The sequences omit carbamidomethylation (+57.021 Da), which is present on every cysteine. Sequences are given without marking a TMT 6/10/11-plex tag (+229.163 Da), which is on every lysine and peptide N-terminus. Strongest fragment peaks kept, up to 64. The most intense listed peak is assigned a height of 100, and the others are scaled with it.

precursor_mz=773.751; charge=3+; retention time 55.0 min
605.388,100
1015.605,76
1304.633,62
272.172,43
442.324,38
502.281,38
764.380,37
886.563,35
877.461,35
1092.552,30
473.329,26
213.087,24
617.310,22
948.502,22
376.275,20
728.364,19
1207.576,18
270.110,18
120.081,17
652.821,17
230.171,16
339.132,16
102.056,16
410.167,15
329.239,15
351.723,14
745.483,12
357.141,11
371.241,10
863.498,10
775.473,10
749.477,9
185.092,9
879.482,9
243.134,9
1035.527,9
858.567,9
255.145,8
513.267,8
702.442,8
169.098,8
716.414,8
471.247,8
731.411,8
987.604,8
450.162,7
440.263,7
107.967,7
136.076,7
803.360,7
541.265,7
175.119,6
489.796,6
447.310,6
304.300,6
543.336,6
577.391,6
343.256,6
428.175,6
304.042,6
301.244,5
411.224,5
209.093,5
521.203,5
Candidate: VLYPALEPDGSALFDMVPR [almost certain]
Elemental formula: C104[13C]4H168N23[15N]O30S
Monoisotopic mass: 2318.2183 Da
Bond coverage: 17 of 18
Precursor neutral mass: 2318.231 Da
Peak labels:
y1	175.119
y2	272.172
y3	371.241
y4	502.281
y5	617.310
y6	764.380
y7	877.461
y8	948.502
y9	1035.527
y10	1092.552
y11	1207.576
y12	1304.633
y12++	652.821
b1	329.239
b2	442.324
b3	605.388
b4	702.442
b6	886.563
b7	1015.605
y2-NH3	255.145
y4-NH3++	243.134
a1	301.244
a3	577.391
a6	858.567
a7	987.604
internal-PA	169.098
internal-PD-CO	185.092
internal-PD	213.087
internal-PDG	270.110
internal-PDGS	357.141
internal-PALE	411.224
internal-PDGSAL	541.265
imm(E)	102.056
imm(F)	120.081
imm(Y)	136.076
intact tag	230.171

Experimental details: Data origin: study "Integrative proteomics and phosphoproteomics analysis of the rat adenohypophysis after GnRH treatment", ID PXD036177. Origin (species): Rattus norvegicus. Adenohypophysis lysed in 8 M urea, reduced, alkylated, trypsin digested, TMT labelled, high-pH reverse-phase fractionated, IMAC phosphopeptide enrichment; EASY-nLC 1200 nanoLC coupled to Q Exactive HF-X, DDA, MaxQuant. Recorded for this sample: material: adenohypophysis; multiplexed conditions: negative control and GnRH (gonadorelin) treated. The proteins underwent trypsin digestion. Method used for fragmentation: HCD.